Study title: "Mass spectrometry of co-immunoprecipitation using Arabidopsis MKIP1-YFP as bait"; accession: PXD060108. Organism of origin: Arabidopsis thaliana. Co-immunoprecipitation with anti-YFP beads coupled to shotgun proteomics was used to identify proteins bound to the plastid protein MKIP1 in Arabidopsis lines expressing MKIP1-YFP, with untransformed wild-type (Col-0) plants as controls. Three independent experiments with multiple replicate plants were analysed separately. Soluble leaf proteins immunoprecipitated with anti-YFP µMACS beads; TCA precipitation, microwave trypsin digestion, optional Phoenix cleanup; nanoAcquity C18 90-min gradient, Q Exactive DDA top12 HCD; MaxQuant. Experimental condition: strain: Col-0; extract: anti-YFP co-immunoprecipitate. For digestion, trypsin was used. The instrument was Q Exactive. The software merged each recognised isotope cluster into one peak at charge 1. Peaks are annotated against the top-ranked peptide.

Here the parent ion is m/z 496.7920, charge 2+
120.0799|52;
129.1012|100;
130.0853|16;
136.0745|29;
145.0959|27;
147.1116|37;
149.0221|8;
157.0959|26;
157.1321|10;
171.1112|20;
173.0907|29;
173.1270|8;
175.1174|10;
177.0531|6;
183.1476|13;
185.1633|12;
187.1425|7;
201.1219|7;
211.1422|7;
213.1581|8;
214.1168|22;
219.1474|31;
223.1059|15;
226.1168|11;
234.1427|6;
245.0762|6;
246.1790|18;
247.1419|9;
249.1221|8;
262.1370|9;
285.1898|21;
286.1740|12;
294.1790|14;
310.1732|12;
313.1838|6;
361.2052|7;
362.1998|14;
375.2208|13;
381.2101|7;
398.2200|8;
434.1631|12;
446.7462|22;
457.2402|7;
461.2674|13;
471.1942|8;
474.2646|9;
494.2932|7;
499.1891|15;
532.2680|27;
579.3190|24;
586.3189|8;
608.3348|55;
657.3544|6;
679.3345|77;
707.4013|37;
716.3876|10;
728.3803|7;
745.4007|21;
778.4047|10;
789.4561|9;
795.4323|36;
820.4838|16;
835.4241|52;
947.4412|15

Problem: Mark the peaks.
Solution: 147.1116 y1, 362.1998 y3, 461.2674 y4, 608.3348 y5, 707.4013 y6, 820.4838 y7, 173.0907 b2, 286.1740 b3, 129.1012 y1-H2O, 130.0853 y1-NH3, 145.0959 a2, 120.0799 imm F

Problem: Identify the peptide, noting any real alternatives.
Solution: TAIVFVNTK
Confidence: 99%

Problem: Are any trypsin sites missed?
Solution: No missed cleavages.

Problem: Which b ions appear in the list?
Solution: b2 and b3.